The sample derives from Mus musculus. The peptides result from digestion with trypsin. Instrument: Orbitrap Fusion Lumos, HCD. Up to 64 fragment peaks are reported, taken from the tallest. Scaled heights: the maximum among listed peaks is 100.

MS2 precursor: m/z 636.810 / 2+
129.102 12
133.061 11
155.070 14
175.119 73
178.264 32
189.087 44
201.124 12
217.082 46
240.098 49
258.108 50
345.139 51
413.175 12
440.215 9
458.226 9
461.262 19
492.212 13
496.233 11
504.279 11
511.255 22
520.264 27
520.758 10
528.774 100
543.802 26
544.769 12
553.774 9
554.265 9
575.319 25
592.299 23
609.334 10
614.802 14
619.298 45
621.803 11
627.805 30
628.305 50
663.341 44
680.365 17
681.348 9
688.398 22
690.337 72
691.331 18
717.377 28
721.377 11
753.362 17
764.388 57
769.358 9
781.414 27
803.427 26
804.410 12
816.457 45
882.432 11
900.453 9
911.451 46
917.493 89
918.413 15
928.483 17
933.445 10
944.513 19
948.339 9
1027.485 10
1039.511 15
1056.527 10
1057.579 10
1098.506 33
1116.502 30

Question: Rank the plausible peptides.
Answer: SEQFTAMFRR (confidence 99%)

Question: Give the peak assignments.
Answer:
- y1, 175.119
- a2, 189.087
- b2, 217.082
- int EQ-H2O, 240.098
- int EQ, 258.108
- b3, 345.139
- y3-NH3, 461.262
- b4, 492.212
- y8-NH3++, 520.264
- y8++, 528.774
- y4-NH3, 592.299
- y4, 609.334
- precursor-H2O++, 627.805
- precursor-NH3++, 628.305
- y5-NH3, 663.341
- y5, 680.365
- y6-NH3, 764.388
- y6, 781.414
- y7-NH3, 911.451
- y7, 928.483
- y8-NH3, 1039.511
- b9, 1098.506